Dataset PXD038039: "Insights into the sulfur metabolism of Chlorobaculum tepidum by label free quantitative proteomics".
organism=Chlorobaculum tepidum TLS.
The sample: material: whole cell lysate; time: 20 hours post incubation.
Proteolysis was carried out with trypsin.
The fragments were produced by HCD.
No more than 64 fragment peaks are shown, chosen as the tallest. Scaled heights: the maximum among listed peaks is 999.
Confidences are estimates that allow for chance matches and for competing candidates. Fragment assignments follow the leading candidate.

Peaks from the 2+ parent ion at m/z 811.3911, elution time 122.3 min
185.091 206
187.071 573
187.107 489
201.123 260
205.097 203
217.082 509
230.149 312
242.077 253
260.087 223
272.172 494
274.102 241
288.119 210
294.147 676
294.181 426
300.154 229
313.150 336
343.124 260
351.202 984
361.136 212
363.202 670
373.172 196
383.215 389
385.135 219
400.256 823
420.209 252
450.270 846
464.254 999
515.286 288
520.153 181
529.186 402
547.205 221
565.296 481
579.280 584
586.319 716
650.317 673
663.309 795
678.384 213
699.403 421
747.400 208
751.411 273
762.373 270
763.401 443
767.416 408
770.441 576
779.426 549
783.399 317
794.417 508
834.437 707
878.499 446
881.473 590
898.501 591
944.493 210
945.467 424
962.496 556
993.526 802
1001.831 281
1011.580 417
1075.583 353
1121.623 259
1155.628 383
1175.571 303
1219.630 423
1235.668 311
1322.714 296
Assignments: y2 +M(ox)K (294.15) | y4 +GL (464.25) | y5 +D (579.28) | y6 +A (650.32) | y7 +L (763.40) | y8 +A (834.44) | y9 +Q (962.50) | y10 +I (1075.58) | y12 +GS (1219.63) | b2 +AD (187.07) | b3 +T (288.12) | y2-CH4SO (230.15) | y4-CH4SO (400.26) | y5-CH4SO (515.29) | y6-CH4SO (586.32) | y7-CH4SO (699.40) | y8-CH4SO (770.44) | y9-CH4SO (898.50) | y9-H2O (944.49) | y9-NH3 (945.47) | y10-CH4SO (1011.58) | b4-H2O (385.14) | b6-H2O (529.19) | internal DGS-H2O (242.08) | internal DGS (260.09) | internal TDG (274.10) | internal LAD (300.15) | internal TDGS (361.14) | internal DGSI (373.17)
Proposed peptide: ADTDGSIQALADGLM(ox)K, 99%
Chemical formula: C66H112N18O27S
Calculated mass: 1620.7665 Da
Mass error: +0.7 ppm
Intensity explained: 47%
Bonds covered: 11 of 15
Protein: Translation initiation factor IF-2 (infB, Q8KFT1)
Position in protein: 720-735
Precursor neutral mass: 1620.768 Da
Apparently also in the isolation window: IWM(ox)NGELVGWSDAK, charge 2, m/z 811.39; its peaks: y4 (420.21) | y6 (663.31) | y7 (762.37) | y11 (1175.57)